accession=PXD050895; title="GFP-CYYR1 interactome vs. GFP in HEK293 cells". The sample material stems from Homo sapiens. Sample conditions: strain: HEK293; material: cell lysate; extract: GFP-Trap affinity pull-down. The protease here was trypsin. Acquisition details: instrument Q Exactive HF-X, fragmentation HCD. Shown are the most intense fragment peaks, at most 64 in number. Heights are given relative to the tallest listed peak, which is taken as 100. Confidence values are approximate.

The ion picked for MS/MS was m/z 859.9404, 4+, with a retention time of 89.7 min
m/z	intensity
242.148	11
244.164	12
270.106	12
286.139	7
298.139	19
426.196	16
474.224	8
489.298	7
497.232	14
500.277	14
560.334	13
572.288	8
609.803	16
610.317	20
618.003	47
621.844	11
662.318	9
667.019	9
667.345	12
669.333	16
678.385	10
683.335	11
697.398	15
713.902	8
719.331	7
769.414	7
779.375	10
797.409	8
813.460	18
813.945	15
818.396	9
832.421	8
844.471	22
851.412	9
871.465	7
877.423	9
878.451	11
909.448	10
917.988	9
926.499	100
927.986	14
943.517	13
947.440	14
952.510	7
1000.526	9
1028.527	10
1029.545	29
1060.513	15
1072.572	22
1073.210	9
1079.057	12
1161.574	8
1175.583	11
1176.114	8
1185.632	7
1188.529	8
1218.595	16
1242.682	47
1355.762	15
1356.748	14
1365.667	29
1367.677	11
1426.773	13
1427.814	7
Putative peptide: GYPGDYTKGVEITGFPEAQALGLEVFHAGTALK (prob. 0.90)
Modified residues: none; Precursor mass error: -0.7 ppm; Bond coverage: 14 of 32; Source protein: Trifunctional purine biosynthetic protein adenosine-3 (GART, P22102); Location: 343-375; Order not fixed by the main ion series: G1-I12, P16-E17, A18-Q19, G22-L23, G29-K33
Explained peaks: 242.15 is int ALG, 270.11 is int PGD, 286.14 is int GVE, 298.14 is int PEA, 426.20 is int PEAQ, 489.30 is y(5), 497.23 is int PEAQA, 560.33 is y(6), 610.32 is int PEAQAL, 618.00 is y(18)^3, 621.84 is y(12)^2, 667.02 is y(19)^3, 678.39 is y(13)^2, 697.40 is y(7), 713.90 is y(14)^2, 769.41 is y(15)-NH3^2, 813.46 is y(16)^2, 844.47 is y(8), 917.99 is y(18)-NH3^2, 926.50 is y(18)^2, 943.52 is y(9), 1028.53 is y(20)^2, 1072.57 is y(10), 1079.06 is y(21)^2, 1242.68 is y(12), 1355.76 is y(13)